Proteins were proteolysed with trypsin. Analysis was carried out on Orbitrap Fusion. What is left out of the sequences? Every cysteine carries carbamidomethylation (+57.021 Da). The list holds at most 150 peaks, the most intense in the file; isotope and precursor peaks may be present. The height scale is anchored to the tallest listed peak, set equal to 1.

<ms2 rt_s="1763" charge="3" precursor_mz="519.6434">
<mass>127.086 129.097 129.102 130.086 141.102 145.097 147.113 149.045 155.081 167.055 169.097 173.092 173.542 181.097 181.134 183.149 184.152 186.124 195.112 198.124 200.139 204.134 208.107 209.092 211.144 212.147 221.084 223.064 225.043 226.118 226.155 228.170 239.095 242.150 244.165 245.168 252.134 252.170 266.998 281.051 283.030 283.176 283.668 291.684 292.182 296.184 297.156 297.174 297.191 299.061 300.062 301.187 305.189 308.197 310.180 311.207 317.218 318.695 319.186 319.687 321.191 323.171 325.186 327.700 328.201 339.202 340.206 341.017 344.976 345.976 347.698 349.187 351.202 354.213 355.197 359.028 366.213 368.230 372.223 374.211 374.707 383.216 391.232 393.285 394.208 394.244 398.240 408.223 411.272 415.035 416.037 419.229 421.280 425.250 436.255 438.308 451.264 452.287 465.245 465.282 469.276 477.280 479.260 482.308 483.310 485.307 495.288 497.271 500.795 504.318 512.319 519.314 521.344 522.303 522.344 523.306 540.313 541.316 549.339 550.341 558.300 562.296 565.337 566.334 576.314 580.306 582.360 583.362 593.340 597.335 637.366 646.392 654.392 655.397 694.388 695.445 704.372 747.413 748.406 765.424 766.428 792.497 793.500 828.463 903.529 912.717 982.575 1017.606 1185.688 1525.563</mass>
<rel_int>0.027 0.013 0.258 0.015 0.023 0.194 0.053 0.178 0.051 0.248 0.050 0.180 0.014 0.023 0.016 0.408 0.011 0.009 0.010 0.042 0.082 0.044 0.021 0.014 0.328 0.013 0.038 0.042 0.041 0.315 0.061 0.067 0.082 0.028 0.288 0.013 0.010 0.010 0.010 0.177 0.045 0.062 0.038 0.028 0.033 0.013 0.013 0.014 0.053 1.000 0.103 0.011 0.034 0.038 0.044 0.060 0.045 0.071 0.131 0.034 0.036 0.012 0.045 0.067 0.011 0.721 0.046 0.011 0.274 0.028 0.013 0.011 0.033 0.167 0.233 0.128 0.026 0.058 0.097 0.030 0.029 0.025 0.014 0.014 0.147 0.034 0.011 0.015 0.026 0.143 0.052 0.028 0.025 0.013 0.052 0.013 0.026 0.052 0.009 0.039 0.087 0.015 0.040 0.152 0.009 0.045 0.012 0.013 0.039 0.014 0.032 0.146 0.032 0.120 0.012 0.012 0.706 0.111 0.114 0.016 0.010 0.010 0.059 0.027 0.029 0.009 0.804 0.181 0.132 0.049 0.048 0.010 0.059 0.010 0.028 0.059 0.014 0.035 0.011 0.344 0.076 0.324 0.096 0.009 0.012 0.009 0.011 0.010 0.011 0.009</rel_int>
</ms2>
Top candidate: ATAKPAPQPLPLQPK (99%)
Elemental formula: C72H121N19O19 | Precursor mass error: -0.2 ppm | Share of listed intensity explained: 64% | Backbone bonds with an ion: 12 of 14 | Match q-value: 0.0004 | Measured neutral mass: 1555.908 Da | Order not shown by the fragments: A1-T2, A3-K4
Explained peaks:
y1-H2O+	129.102
y1-NH3+	130.086
internal PA-CO	141.102
a2+	145.097
y1+	147.113
b2-H2O+	155.081
internal PA	169.097
b2+	173.092
internal PL-CO	183.149
internal PL-CO M+1	184.152
internal AK	200.139
internal PL	211.144
internal PL M+1	212.147
b3-H2O+	226.118
y2-H2O+	226.155
internal LQ	242.150
y2+	244.165
y2+ M+1	245.168
internal TAK-H2O	283.176
y5++	291.684
internal APQ	297.156
internal AKP	297.191
internal TAK	301.187
internal PLP	308.197
b7-H2O++	310.180
b7++	319.186
b7++ M+1	319.687
internal PQP	323.171
internal QPL	339.202
internal QPL M+1	340.206
b4-H2O+	354.213
b4-NH3+	355.197
internal AKPA	368.230
b4+	372.223
b8-H2O++	374.211
b8-NH3++	374.707
b8++	383.216
internal PAPQ	394.208
internal KPAP	394.244
internal TAKP	398.240
internal PLPL	421.280
internal PQPL	436.255
b5-H2O+	451.264
internal LPLQ	452.287
b5+	469.276
y4+	485.307
y9-NH3++	500.795
a6+	512.319
b6-H2O+	522.303
b6-H2O+ M+1	523.306
b6+	540.313
b6+ M+1	541.316
internal PLPLQ	549.339
internal PLPLQ M+1	550.341
y5-NH3+	565.337
y5+	582.360
y5+ M+1	583.362
b7+	637.366
internal PQPLPL	646.392
y6+	695.445
b8-H2O+	747.413
b8+	765.424
b8+ M+1	766.428
y7+	792.497
y7+ M+1	793.500
y8-NH3+	903.529
y9+	1017.606
b12+	1185.688